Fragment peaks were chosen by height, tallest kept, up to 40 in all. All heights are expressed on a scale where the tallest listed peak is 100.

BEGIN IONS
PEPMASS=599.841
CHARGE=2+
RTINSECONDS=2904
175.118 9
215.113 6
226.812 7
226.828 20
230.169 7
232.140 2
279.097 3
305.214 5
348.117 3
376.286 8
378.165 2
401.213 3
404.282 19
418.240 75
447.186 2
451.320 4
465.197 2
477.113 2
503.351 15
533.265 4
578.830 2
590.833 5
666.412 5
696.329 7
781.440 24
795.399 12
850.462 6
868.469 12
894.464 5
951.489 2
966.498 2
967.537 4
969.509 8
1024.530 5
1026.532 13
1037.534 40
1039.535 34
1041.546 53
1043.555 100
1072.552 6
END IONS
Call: (+304.21)-VVYDSVGR
Assignment confidence: confident
Next best: n/a
Molecular formula: C47[13C]7H88N12[15N]2O16; Theoretical neutral mass: 1197.6678 Da; Share of listed intensity explained: 41%; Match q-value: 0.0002; Neutral mass: 1197.667 Da; Order not fixed by the main ion series: none
Ion assignments:
- y1, 175.12
- y2-NH3, 215.11
- y2, 232.14
- cleaved tag, 305.21
- a1, 376.29
- int. VYD, 378.17
- y4-NH3, 401.21
- b1, 404.28
- y4, 418.24
- int. VYDS, 465.20
- b2, 503.35
- y5, 533.27
- p-H2O²⁺, 590.83
- b3, 666.41
- y6, 696.33
- b4, 781.44
- y7, 795.40
- b5-H2O, 850.46
- b5, 868.47
- b6, 967.54

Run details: Digestion of the proteins employed trypsin. Measured on Orbitrap Fusion Lumos.